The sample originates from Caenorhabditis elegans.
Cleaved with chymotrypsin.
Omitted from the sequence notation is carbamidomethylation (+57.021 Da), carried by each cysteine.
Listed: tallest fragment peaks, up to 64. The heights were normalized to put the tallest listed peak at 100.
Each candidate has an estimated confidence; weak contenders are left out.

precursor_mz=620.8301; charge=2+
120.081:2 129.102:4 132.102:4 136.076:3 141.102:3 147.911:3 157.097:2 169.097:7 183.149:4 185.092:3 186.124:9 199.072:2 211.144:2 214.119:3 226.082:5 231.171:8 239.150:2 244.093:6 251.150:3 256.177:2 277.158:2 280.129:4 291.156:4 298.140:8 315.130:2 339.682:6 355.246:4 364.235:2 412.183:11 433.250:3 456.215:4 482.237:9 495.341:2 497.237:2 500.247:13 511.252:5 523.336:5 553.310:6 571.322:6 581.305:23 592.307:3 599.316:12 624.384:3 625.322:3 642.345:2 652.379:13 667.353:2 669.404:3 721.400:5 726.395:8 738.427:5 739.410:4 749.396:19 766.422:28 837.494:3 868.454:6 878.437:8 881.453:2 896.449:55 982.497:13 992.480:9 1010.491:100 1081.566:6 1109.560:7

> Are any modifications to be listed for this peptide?
None to report.

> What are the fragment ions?
132.102 = y1+, 231.171 = y2+, 642.345 = y6+, 500.247 = b4+, 599.316 = b5+, 896.449 = b8+, 1010.491 = b9+, 1109.560 = b10+, 625.322 = y6-NH3+, 482.237 = b4-H2O+, 581.305 = b5-H2O+, 291.156 = b5-H2O++, 339.682 = b6-H2O++, 749.396 = b7-H2O+, 878.437 = b8-H2O+, 992.480 = b9-H2O+, 497.237 = b9-NH3++, 571.322 = a5+, 868.454 = a8+, 982.497 = a9+, 1081.566 = a10+, 141.102 = internal PA-CO, 169.097 = internal PA, 186.124 = internal NV-CO, 214.119 = internal NV, 226.082 = internal EN-H2O, 244.093 = internal EN, 256.177 = internal VR, 280.129 = internal PAE-H2O, 298.140 = internal PAE, 315.130 = internal AEN, 355.246 = internal VRV, 412.183 = internal PAEN, 511.252 = internal PAENV

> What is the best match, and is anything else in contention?
- EDVRVPAENVL (almost certain, 99%)

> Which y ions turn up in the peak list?
y1, y2 and y6.

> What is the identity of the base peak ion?
The ion b9+ accounts for m/z 1010.491: the first 9 residues (EDVRVPAEN), charge 1+.